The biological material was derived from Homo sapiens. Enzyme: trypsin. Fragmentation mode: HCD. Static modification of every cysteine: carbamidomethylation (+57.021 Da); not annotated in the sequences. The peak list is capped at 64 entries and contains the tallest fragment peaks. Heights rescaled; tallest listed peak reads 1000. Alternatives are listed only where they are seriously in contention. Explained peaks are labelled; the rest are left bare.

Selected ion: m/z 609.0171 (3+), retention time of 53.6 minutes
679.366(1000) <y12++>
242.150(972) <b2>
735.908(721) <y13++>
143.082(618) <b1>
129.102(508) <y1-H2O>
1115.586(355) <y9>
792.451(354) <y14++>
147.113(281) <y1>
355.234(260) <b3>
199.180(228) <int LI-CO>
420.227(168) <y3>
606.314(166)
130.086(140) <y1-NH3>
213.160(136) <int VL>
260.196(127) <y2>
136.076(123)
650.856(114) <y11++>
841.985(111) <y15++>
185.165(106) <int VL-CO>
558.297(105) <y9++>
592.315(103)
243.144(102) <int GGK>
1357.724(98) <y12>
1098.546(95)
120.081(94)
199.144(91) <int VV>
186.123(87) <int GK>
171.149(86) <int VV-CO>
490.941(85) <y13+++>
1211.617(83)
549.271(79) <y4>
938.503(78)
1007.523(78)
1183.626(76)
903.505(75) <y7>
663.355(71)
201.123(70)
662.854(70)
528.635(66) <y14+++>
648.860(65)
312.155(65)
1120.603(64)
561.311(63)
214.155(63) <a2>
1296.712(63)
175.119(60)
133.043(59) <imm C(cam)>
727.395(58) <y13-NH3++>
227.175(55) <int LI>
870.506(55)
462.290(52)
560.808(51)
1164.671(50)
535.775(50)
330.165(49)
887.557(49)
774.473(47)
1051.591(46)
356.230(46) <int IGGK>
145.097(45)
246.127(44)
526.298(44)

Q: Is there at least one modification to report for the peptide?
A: Modified: yes (carbamylation on the N-terminus).

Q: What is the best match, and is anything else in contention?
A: {"[+43.0058]-VVLIGGKPDRVVECIK": 0.99}